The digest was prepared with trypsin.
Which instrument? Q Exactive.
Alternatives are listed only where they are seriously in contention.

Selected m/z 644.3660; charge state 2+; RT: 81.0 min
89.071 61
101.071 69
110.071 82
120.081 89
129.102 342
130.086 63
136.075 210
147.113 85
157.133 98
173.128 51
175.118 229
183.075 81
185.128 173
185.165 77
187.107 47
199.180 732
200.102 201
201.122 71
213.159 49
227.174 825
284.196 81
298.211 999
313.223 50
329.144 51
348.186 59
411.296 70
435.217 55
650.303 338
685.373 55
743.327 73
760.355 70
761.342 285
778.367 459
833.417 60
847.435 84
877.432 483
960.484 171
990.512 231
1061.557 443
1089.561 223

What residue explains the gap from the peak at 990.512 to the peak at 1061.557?
Measured gap 71.045 versus residue mass 71.037: a match to alanine (A).

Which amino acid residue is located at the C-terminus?
Lysine, i.e. K.

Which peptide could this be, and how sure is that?
* LLALVQTNSNSK | 0.99

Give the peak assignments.
y(1)	147.113
y(3)	348.186
y(4)	435.217
y(6)	650.303
y(7)	778.367
y(8)	877.432
y(9)	990.512
y(10)	1061.557
b(2)	227.174
b(3)	298.211
b(4)	411.296
y(1)-H2O	129.102
y(1)-NH3	130.086
y(7)-H2O	760.355
y(7)-NH3	761.342
a(2)	199.180
LA-CO internal	157.133
LA internal	185.128
LV-CO internal	185.165
LV internal	213.159
ALV internal	284.196
imm Q	101.071

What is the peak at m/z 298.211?
The peak at m/z 298.211 belongs to b(3), i.e. the first 3 residues (LLA), charge 1+.

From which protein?
DNA repair protein RAD5 (RAD5, P32849), residues 969 to 980.

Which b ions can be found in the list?
b2, b3 and b4.